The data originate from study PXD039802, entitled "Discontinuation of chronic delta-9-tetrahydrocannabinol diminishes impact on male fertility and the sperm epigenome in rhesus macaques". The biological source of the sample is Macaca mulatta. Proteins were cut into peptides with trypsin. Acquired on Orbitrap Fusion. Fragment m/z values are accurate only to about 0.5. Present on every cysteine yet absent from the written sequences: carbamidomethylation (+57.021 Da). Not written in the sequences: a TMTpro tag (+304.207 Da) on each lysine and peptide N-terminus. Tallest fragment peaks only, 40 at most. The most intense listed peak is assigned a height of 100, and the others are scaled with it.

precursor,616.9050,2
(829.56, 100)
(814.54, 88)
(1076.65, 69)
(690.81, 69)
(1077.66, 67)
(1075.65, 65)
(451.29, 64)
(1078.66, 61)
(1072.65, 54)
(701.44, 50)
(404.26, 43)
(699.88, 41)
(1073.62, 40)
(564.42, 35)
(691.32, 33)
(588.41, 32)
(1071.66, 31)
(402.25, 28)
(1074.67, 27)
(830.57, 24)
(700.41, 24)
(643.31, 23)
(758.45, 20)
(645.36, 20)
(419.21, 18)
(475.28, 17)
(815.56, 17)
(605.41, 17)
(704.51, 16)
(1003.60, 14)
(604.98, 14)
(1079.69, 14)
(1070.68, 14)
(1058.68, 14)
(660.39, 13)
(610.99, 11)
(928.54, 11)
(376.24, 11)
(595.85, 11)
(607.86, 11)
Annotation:
419.21,y3
645.36,y5
758.45,y6
829.56,y7
404.26,b1
475.28,b2
588.41,b3
701.44,b4
814.54,b5
1058.68,b7
402.25,y3-NH3
376.24,a1
607.86,p-H2O²⁺
815.56,b5+i
830.57,y7+i
Call: VAIIIPFR
Probability: 0.98
Modifications: only the fixed ones; Chemical formula: C54[13C]7H102N12[15N]2O12; Calculated monoisotopic mass: 1231.7977 Da; Error: -1.8 ppm; Intensity explained: 37%; Precursor neutral mass: 1231.795 Da